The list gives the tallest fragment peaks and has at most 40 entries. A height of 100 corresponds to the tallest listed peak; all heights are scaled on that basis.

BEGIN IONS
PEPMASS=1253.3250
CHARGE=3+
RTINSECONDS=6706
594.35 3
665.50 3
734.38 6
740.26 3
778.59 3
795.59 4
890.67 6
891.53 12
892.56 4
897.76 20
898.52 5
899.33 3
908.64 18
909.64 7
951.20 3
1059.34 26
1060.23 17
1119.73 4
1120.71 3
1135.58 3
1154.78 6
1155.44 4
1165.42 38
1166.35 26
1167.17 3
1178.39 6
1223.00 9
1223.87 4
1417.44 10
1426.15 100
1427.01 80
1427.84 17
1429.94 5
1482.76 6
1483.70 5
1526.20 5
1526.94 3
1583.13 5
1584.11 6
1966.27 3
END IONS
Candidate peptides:
1) LIAGPAANSLPPIVDPDPLIPCDLMDGRDAFLTLAR (high)
Mods: none | Formula: C168H273N43O50S2 | Error: -1.4 ppm | Backbone bonds with an ion: 12 of 35 | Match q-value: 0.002 | Protein: Histone acetyltransferase p300 (EP300, Q09472) | Protein positions: 1600-1635 | Species: Homo sapiens | Neutral mass: 3756.953 Da
Peak labels:
594.35: b7
740.26: y13^2+
778.59: b9-NH3
795.59: b9
890.67: b10-H2O
891.53: b10-NH3
892.56: b10-NH3 M+1
897.76: y16^2+
908.64: b10
909.64: b10 M+1
951.20: y26^3+
1059.34: y19^2+
1119.73: y10
1120.71: y10 M+1
1135.58: y32^3+
1165.42: y21^2+
1223.00: y22^2+
1426.15: y26^2+
1429.94: b15
1482.76: y27^2+
1526.20: y28^2+
1526.94: b16
1583.13: y29^2+

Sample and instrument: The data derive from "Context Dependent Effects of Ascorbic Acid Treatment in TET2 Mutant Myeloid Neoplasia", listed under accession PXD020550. The origin of the sample is Homo sapiens. The protein sample was treated with trypsin for digestion. MS/MS on LTQ Orbitrap Elite, fragmentation by CID. The fragment scans are low resolution (about ±0.5 m/z).